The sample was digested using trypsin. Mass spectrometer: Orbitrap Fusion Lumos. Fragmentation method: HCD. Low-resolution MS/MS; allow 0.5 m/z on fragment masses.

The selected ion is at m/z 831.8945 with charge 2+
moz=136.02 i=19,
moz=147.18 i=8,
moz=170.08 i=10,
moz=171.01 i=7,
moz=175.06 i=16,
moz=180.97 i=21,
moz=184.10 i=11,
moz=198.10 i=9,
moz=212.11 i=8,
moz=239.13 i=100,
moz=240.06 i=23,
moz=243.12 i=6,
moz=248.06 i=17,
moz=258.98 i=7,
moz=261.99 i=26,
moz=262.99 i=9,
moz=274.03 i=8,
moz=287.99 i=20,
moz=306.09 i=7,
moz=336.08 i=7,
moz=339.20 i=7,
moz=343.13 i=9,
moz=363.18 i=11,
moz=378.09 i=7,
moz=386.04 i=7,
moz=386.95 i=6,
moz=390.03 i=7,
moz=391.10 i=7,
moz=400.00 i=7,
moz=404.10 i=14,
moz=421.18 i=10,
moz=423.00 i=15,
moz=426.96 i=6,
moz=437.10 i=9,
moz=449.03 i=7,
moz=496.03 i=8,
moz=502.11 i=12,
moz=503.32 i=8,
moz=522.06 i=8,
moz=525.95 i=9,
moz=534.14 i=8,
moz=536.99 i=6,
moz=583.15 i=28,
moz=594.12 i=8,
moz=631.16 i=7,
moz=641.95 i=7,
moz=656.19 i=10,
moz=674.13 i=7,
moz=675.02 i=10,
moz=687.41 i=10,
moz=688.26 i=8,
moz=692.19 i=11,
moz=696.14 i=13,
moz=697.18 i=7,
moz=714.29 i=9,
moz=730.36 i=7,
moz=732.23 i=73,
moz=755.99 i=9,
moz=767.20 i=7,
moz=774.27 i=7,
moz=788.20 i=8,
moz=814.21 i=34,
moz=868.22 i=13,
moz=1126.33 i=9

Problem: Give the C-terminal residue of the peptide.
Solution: K (lysine).

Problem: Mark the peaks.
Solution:
147.18 y_1 +K
248.06 y_2 +T
363.18 y_3 +D
525.95 y_4 +Y
583.15 y_5 +G
696.14 y_6 +L
868.22 y_8 +TA
261.99 b_2 +NM[Oxidation]
390.03 b_3 +Q
502.11 b_4-NH3
136.02 imm Y
697.18 y_6 13C

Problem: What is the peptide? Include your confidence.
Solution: NM[Oxidation]QEYLTALGYDTK - 99%

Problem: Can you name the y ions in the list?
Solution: y1, y2, y3, y4, y5, y6 and y8.

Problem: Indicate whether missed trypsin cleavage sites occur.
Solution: No missed cleavages.

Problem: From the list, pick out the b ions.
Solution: b2 and b3.